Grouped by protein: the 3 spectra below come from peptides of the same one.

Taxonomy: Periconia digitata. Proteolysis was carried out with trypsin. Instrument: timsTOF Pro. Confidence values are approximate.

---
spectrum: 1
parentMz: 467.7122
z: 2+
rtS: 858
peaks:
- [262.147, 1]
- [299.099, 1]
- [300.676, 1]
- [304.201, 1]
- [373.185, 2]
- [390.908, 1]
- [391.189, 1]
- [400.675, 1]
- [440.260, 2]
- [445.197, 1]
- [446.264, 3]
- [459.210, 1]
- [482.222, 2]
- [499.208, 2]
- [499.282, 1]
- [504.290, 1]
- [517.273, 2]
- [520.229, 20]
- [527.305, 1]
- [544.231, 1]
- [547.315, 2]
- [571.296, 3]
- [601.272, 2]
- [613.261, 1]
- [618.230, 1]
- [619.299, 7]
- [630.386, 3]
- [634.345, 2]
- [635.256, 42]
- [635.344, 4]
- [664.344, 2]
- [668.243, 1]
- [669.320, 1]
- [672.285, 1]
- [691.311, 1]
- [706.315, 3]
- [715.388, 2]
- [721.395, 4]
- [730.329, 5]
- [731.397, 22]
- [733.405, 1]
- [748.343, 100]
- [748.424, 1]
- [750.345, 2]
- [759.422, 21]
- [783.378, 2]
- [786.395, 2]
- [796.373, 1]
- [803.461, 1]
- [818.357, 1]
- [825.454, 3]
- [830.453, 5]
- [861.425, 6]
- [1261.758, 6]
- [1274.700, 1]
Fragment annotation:
y3 +TDR 391.189
y4 +E 520.229
y5 +V 619.299
y6 +E 748.343
b4 544.231
y3-H2O 373.185
y6-H2O 730.329
Best candidate: WEVETDR (95%)

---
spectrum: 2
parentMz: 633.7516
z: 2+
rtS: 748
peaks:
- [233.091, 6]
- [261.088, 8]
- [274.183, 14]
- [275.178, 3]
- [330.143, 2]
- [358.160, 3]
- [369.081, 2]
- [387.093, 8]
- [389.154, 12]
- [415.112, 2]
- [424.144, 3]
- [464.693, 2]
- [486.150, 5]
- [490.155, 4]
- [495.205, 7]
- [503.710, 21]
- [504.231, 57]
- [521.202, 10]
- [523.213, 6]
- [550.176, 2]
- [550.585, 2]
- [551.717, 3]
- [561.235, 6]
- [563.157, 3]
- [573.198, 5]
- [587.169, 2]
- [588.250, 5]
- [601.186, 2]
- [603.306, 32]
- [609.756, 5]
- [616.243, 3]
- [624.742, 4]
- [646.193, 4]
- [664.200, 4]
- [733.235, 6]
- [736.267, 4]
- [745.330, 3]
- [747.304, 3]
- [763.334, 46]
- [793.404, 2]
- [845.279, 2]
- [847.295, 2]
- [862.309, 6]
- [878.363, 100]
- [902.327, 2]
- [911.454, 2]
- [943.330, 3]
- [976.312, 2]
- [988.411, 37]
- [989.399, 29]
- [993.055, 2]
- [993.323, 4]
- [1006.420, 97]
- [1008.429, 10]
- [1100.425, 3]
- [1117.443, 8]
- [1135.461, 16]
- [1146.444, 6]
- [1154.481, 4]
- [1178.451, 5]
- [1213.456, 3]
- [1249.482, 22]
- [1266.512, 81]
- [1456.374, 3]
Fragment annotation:
y2 +VR 274.183
y5 +VDD 603.306
y6 +C[Carbamidomethyl] 763.334
y7 +D 878.363
y8 +Q 1006.420
y8^2+ 503.710
y9 +E 1135.461
b2 +ME 261.088
b5 +QDC[Carbamidomethyl] 664.200
b8 +VDD 993.323
y6-H2O 745.330
y8-H2O 988.411
y8-NH3 989.399
y8-NH3^2+ 495.205
y9-H2O 1117.443
b5-H2O 646.193
a2 233.091
precursor-H2O^2+ 624.742
int DC[Carbamidomethyl]VD 490.155
Best candidate: MEQDC[Carbamidomethyl]VDDVR (99%)

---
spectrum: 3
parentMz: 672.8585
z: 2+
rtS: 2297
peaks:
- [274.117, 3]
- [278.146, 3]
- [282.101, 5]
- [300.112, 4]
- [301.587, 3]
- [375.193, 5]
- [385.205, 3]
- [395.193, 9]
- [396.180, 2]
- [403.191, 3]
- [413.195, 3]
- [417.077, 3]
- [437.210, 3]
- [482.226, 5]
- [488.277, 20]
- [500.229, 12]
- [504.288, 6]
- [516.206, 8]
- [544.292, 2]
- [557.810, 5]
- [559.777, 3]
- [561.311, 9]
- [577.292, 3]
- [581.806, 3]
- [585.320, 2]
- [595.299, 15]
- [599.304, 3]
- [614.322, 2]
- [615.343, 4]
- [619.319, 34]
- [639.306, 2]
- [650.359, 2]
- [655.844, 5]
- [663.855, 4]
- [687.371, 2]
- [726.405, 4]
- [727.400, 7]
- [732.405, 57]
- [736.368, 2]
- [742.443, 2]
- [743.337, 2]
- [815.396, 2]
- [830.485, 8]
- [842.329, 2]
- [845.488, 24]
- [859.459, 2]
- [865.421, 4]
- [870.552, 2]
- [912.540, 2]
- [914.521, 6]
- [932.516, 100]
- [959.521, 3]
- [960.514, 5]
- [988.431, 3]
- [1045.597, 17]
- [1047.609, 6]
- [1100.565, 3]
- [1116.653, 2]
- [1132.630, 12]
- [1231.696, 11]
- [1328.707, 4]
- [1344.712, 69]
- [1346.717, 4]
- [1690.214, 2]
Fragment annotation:
y3 +EAR 375.193
y4 +L 488.277
y5 +M 619.319
y6 +L 732.405
y7 +I 845.488
y8 +S 932.516
y9 +L 1045.597
y10 +S 1132.630
y11^2+ +P 615.343
b3 +DPS 300.112
b4 +L 413.195
b5 +S 500.229
b7 +IL 726.405
y8-H2O 914.521
y10-H2O^2+ 557.810
b3-H2O 282.101
b4-H2O 395.193
b5-H2O 482.226
b6-H2O 595.299
a4 385.205
precursor-H2O^2+ 663.855
precursor 1344.712
Best candidate: DPSLSILMLEAR (99%)

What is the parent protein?
FAD dependent oxidoreductase domain-containing protein (PDIGIT_LOCUS5915, A0A9W4UDT0).

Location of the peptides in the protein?
DPSLSILMLEAR (99-110), MEQDCVDDVR (150-159), WEVETDR (283-289).

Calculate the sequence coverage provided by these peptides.
Sequence coverage: 29/495 residues, 6%.